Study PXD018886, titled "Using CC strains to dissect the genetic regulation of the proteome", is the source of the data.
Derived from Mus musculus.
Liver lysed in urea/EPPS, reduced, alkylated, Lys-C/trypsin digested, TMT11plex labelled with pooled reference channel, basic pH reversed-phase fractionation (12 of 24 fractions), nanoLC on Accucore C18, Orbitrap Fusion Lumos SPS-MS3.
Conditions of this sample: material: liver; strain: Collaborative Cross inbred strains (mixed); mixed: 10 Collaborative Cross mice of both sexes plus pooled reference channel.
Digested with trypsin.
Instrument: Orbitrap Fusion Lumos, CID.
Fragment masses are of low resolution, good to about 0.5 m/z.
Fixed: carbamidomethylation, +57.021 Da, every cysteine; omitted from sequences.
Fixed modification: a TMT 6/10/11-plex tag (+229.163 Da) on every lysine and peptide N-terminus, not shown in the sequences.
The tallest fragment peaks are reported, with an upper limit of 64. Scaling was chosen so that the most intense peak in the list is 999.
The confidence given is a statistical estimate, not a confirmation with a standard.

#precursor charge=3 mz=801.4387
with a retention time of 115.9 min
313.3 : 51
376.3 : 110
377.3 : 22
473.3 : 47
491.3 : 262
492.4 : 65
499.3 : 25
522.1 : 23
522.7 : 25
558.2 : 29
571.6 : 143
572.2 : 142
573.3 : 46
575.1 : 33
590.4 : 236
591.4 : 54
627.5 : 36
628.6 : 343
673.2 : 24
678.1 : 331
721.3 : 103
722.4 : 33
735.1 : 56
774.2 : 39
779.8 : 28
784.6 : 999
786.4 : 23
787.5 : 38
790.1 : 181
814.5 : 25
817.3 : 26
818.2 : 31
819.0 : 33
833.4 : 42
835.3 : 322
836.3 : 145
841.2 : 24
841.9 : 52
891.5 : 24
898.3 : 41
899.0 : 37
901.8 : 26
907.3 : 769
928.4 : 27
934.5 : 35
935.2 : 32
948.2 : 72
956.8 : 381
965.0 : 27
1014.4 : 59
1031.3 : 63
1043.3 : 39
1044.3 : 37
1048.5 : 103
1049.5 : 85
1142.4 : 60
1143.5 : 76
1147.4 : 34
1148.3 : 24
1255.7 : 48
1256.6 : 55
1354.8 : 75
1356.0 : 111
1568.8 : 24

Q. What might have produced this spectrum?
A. GVLQDGEDVLVNVNMVDK
Estimated confidence: near certain
Runners-up: nothing close

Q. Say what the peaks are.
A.
376.3	y1+ +K
491.3	y2+ +D
590.4	y3+ +V
721.3	y4+ +M
835.3	y5+ +N
934.5	y6+ +V
1048.5	y7+ +N
499.3	b3+ +GVL
627.5	b4+ +Q
928.4	b7+ +DGE
571.6	b9++ +DV
1255.7	b10+ +L
628.6	b10++
1354.8	b11+ +V
678.1	b11++
735.1	b12++ +N
784.6	b13++ +V
907.3	b15++ +NM
956.8	b16++ +V
473.3	y2-H2O+
377.3	y1+ isotope
492.4	y2+ isotope
591.4	y3+ isotope
722.4	y4+ isotope
836.3	y5+ isotope
1049.5	y7+ isotope